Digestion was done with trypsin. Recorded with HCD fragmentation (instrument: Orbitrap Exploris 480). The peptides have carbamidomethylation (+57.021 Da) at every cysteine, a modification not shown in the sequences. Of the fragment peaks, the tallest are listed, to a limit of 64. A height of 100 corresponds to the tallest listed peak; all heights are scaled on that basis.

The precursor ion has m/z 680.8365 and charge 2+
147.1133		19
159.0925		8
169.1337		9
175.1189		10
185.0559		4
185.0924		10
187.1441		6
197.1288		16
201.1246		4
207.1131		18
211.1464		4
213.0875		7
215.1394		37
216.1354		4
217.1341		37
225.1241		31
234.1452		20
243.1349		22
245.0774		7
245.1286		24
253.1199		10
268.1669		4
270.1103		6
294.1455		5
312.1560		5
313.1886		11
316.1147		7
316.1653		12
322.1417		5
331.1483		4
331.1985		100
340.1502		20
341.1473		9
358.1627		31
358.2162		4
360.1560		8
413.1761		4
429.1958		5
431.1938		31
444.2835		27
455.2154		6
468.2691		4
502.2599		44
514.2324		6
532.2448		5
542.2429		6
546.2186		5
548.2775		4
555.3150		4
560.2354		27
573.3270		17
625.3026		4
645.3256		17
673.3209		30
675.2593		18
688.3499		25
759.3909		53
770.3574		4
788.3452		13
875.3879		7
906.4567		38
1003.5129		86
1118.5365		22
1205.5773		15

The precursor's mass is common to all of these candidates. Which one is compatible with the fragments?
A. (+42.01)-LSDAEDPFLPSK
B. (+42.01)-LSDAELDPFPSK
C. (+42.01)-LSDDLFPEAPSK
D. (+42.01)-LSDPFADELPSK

Answer: D

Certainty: 90%
Peak identities: y1 at 147.1133, internal-PS at 185.0924, internal-LP at 211.1464, internal-DP at 213.0875, a2 at 215.1394, y2-H2O at 216.1354, internal-PF-CO at 217.1341, b2-H2O at 225.1241, y2 at 234.1452, b2 at 243.1349, internal-DE at 245.0774, internal-PF at 245.1286, y3-H2O at 313.1886, internal-ADE at 316.1147, internal-PFA at 316.1653, y3 at 331.1985, b3-H2O at 340.1502, b3 at 358.1627, internal-DPF at 360.1560, internal-DPFA at 431.1938, y4 at 444.2835, b4 at 455.2154, y9++ at 502.2599, y5-H2O at 555.3150, internal-PFADE at 560.2354, y5 at 573.3270, a6 at 645.3256, b6 at 673.3209, y6 at 688.3499, y7 at 759.3909, b7 at 788.3452, y8 at 906.4567, y9 at 1003.5129, y10 at 1118.5365, y11 at 1205.5773